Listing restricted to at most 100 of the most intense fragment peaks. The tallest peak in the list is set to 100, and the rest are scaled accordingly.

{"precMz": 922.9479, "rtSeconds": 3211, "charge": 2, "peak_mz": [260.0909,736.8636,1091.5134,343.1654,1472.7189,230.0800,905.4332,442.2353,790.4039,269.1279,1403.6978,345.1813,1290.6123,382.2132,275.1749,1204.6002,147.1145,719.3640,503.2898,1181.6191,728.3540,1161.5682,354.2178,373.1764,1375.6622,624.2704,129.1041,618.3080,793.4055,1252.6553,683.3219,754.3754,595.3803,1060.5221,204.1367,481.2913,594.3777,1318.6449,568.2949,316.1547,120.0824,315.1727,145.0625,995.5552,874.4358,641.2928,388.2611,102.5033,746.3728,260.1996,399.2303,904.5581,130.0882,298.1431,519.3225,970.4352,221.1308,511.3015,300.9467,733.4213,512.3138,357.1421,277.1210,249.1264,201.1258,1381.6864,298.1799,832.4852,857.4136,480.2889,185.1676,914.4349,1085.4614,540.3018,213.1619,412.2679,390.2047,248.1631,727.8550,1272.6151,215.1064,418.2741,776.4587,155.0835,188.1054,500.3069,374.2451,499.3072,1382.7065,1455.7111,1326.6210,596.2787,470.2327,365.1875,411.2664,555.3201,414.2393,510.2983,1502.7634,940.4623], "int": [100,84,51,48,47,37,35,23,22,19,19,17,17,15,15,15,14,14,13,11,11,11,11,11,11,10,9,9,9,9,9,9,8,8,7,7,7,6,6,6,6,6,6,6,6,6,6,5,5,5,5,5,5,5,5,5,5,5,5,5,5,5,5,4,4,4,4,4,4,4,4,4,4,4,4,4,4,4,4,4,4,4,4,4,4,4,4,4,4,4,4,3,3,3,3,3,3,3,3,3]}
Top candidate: SGDLPGNLWDATDDQIK
Confidence: confident
Monoisotopic mass: 1843.8588 Da
Intensity explained: 58%
Precursor neutral mass: 1843.881 Da
Stretches of unproven order: S1-G2, T12-D13
Ion assignments: 129.1041 y1-H2O | 130.0882 y1-NH3 | 145.0625 b2 | 147.1145 y1 | 155.0835 int PG | 260.0909 b3 | 260.1996 y2 | 269.1279 int PGN | 345.1813 a4 | 373.1764 b4 | 382.2132 int LPGN | 388.2611 y3 | 442.2353 a5 | 470.2327 b5 | 503.2898 y4 | 568.2949 int PGNLW | 624.2704 b7-NH3 | 641.2928 b7 | 683.3219 int PGNLWD | 719.3640 y6 | 727.8550 y13-H2O^2 | 728.3540 y13-NH3^2 | 736.8636 y13^2 | 754.3754 b8 | 790.4039 y7 | 793.4055 y14^2 | 905.4332 y8 | 914.4349 p-NH3^2 | 940.4623 b9 | 1091.5134 y9 | 1204.6002 y10 | 1318.6449 y11 | 1375.6622 y12 | 1472.7189 y13

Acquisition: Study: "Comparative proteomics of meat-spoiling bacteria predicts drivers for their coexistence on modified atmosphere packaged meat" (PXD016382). Sample details: material: bacterial cells; medium: meat simulation medium; time: exponential growth phase. The peptides come from proteins digested with trypsin. Acquisition details: instrument Q Exactive HF-X, fragmentation HCD.